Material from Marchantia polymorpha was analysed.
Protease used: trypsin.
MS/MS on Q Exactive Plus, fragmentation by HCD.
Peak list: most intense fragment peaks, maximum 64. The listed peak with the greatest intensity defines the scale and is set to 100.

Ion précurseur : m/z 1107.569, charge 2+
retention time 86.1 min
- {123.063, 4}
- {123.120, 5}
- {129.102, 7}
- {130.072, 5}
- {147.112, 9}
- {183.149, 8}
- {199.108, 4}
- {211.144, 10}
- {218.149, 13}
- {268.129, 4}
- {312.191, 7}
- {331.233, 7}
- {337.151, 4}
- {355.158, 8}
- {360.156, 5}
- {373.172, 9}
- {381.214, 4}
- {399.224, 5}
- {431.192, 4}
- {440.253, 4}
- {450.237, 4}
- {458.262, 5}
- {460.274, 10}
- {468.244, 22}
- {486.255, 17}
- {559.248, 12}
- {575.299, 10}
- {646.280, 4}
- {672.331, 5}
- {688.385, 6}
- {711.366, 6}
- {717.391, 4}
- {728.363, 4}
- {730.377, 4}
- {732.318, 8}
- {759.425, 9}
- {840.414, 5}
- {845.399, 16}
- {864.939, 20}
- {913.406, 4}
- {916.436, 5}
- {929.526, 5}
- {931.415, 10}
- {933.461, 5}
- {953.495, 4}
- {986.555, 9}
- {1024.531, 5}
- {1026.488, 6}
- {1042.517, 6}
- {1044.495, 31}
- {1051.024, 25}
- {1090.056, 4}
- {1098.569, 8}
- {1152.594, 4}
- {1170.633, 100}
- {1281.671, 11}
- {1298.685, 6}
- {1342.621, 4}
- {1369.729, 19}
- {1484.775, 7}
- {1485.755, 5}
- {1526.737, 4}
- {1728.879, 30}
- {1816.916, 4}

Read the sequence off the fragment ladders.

For the precursor at m/z 1107.569 in charge state 2+, the neutral mass is 2213.123 Da.

Start at 19.018 (water plus a proton) and follow the y series from the C-terminus:
y1 147.112: +128.094 = K
y2 218.149: +71.037 = A
y3 331.233: +113.084 = L/I
y4 460.274: +129.041 = E
y5 575.299: +115.025 = D
y6 688.385: +113.086 = L/I
y7 759.425: +71.040 = A
y9 929.526: +170.101 = a gap (could be A + V, or G + L/I, in either order)
y10 986.555: +57.029 = G
y12 1170.633: +184.078 = a gap (could be P + S, in either order)
y13 1298.685: +128.052 = Q
y14 1369.729: +71.044 = A
y? 1728.879: +359.150 = residues not identified by this step
From the final y ion to the whole peptide (MH+): 485.25 = residues not identified by this step

b ions: N-terminus first, starting mass one proton (1.007):
b2 211.144: +210.137 = a gap (could be L/I + P, in either order)
b3 312.191: +101.047 = T
b4 399.224: +87.033 = S
b5 486.255: +87.031 = S
b7 730.377: +244.122 = a gap (could be F + P, or L/I + M, in either order)
b8 845.399: +115.022 = D
b9 916.436: +71.037 = A
b10 1044.495: +128.059 = Q
b? 1342.621: +298.126 = residues not identified by this step
b? 1526.737: +184.116 = a gap (could be A + L/I, in either order)

From b 1342.621, y 929.526 and the neutral mass: 57.01 = G
From b 1342.621, y 759.425 and the neutral mass: 113.09 = L/I

Putting the steps together: [210.137 Da]TSS[244.122 Da]DAQ[184.078 Da]GGLALDELAK. This is not a full sequence. L stands for leucine or isoleucine, which have the same mass.

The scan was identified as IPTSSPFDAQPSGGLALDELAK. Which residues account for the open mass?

IP accounts for the 210.137 gap (calc. 210.137).
PF accounts for the 244.122 gap (calc. 244.121).
PS accounts for the 184.078 gap (calc. 184.085).
Peptide mass: 2213.122 Da (calculated).

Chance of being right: 0.99
Matched peaks:
mz,ion
129.102,y1-H2O
147.112,y1
183.149,a2
199.108,int(PT)
211.144,b2
218.149,y2
312.191,b3
331.233,y3
360.156,int(PFD)
373.172,int(PTSS)
381.214,b4-H2O
399.224,b4
431.192,int(PFDA)
458.262,a5
460.274,y4
468.244,b5-H2O
486.255,b5
559.248,int(PFDAQ)
575.299,y5
688.385,y6
730.377,b7
759.425,y7
845.399,b8
864.939,y17++
916.436,b9
929.526,y9
986.555,y10
1026.488,b10-H2O
1042.517,y21-NH3++
1044.495,b10
1051.024,y21++
1098.569,p-H2O++
1170.633,y12
1281.671,y13-NH3
1298.685,y13
1342.621,b14
1369.729,y14
1526.737,b16
1728.879,y17